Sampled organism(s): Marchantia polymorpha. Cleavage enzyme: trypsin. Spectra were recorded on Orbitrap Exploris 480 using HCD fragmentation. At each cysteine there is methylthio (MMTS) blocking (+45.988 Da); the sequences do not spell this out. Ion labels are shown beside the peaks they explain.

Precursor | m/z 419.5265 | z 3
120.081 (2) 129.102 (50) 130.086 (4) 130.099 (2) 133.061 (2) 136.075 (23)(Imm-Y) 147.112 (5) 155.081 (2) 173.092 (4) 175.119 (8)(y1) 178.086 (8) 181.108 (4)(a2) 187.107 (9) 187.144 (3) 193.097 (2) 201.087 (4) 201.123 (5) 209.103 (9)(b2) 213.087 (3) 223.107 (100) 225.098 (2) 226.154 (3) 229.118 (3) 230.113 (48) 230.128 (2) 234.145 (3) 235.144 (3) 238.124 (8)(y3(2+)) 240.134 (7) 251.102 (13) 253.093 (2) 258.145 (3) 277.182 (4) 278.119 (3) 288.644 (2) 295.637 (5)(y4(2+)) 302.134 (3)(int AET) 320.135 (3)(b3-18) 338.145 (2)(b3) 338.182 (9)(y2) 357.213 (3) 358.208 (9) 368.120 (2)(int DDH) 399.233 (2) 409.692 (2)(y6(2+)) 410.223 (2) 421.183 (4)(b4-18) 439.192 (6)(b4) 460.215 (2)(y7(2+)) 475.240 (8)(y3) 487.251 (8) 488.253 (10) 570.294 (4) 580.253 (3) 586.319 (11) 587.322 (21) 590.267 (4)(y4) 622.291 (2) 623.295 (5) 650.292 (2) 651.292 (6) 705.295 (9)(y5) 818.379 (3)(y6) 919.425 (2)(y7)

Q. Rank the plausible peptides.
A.
1. HAETLDDHYR [secure]

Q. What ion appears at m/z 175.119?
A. At m/z 175.119 the ion is y1, which denotes the last residue (R), charge 1+.

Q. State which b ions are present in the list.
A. b2, b3 and b4.